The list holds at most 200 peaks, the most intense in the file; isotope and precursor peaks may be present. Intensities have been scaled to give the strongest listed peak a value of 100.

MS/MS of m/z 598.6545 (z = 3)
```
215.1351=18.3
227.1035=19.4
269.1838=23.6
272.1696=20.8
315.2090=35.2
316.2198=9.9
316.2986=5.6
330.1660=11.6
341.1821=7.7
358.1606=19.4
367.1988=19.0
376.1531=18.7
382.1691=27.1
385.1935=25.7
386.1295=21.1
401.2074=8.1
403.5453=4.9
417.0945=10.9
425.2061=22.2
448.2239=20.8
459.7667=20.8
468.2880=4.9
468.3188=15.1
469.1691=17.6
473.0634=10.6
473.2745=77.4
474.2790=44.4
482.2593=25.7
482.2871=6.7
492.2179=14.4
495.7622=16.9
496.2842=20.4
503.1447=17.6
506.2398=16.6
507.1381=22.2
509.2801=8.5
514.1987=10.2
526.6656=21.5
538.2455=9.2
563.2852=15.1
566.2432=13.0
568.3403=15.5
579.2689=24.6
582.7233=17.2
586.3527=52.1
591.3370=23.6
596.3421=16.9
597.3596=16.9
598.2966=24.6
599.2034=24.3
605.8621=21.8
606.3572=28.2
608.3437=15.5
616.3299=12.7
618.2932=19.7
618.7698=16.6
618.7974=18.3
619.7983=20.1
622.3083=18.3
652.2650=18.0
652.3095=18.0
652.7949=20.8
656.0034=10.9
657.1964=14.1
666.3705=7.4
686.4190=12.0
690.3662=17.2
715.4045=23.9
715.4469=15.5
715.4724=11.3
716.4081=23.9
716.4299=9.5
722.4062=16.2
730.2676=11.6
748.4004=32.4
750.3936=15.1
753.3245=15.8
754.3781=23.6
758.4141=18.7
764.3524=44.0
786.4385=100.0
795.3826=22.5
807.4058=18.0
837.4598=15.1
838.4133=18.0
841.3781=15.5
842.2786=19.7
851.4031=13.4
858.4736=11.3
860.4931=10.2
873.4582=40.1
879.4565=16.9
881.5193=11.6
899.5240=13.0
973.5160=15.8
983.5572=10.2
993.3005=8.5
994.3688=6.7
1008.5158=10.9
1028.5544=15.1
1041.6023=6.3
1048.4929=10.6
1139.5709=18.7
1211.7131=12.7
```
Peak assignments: 315.2090 [y(3) +PAK] | 473.2745 [y(5) +GT] | 586.3527 [y(6) +L] | 715.4045 [y(7) +E] | 786.4385 [y(8) +A] | 899.5240 [y(9) +I] | 605.8621 [y(12)++ +PLT] | 358.1606 [b(3) +IDE] | 1008.5158 [b(9)] | 568.3403 [y(6)-H2O] | 881.5193 [y(9)-H2O] | 983.5572 [y(10)-NH3] | 566.2432 [b(5)-H2O] | 330.1660 [a(3)] | 401.2074 [int(ELGT)] | 474.2790 [y(5) 13C]
Match: IDEPEPLTIAELGTPAK [very strong]
Molecular formula: C80H132N18O28 | Theoretical neutral mass: 1792.9458 Da | Share of listed intensity explained: 24% | Backbone bonds with an ion: 8 of 16 | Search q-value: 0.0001 | Measured neutral mass: 1792.942 Da

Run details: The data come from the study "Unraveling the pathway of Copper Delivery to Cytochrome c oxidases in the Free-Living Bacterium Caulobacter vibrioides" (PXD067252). Species: Caulobacter vibrioides NA1000. The sample: strain: NA1000; material: whole cells. The proteins had been digested by trypsin. The mass spectrometer used for acquisition was timsTOF Pro.